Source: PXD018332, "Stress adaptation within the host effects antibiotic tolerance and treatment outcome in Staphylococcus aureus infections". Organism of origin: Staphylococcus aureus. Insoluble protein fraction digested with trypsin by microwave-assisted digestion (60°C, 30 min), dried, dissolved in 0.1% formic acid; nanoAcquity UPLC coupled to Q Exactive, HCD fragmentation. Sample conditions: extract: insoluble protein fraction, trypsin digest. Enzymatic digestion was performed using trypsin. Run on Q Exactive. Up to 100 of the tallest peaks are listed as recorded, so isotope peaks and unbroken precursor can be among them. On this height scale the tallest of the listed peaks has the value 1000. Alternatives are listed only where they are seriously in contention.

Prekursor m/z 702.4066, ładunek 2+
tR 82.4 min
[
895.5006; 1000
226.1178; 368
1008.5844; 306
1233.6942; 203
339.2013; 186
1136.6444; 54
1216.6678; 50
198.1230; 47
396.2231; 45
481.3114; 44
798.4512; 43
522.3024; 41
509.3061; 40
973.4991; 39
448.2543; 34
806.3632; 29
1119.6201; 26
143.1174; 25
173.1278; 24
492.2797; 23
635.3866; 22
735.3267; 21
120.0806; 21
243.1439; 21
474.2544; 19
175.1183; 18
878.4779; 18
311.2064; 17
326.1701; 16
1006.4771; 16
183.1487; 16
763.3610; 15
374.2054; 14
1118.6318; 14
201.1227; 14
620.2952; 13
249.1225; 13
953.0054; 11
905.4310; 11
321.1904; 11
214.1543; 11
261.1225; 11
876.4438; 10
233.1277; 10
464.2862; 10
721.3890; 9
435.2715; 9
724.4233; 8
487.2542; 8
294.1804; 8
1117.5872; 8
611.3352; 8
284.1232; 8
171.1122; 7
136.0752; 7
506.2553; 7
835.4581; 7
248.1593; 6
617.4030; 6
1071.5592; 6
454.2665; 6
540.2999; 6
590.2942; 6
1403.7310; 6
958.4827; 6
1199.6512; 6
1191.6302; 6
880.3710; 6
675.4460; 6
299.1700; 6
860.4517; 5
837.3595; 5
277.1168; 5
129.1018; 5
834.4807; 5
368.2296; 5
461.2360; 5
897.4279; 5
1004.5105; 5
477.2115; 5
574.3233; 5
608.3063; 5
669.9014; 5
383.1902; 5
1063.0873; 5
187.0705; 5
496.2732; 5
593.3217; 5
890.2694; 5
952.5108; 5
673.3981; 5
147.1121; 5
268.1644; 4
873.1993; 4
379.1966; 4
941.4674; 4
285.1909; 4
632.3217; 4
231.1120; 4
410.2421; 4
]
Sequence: GLPQLPYISFLR
Estimated confidence: high
Mods: none
Mass error: +1.0 ppm
Backbone bonds with an ion: 9 of 11
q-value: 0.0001
From protein: D-alanine--D-alanine ligase (ddl, P63891)
Precursor neutral mass: 1402.799 Da
Order not fixed by the main ion series: G1-L2, F10-L11
Explained peaks: 120.0806 is immonium F, 136.0752 is immonium Y, 143.1174 is a2, 171.1122 is b2, 173.1278 is internal IS-CO, 175.1183 is y1, 198.1230 is internal PQ-CO, 201.1227 is internal IS, 226.1178 is internal PQ, 233.1277 is internal PY-CO, 261.1225 is internal PY, 268.1644 is b3, 339.2013 is internal LPQ, 368.2296 is a4, 374.2054 is internal LPY, 379.1966 is b4-NH3, 396.2231 is b4, 435.2715 is y3, 448.2543 is y7^2, 461.2360 is internal PYIS, 481.3114 is a5, 492.2797 is b5-NH3, 509.3061 is b5, 522.3024 is y4, 608.3063 is internal PYISF, 635.3866 is y5, 721.3890 is internal PYISFL, 798.4512 is y6, 878.4779 is y7-NH3, 895.5006 is y7, 952.5108 is b9-NH3, 1008.5844 is y8, 1118.6318 is y9-H2O, 1119.6201 is y9-NH3, 1136.6444 is y9, 1216.6678 is y10-NH3, 1233.6942 is y10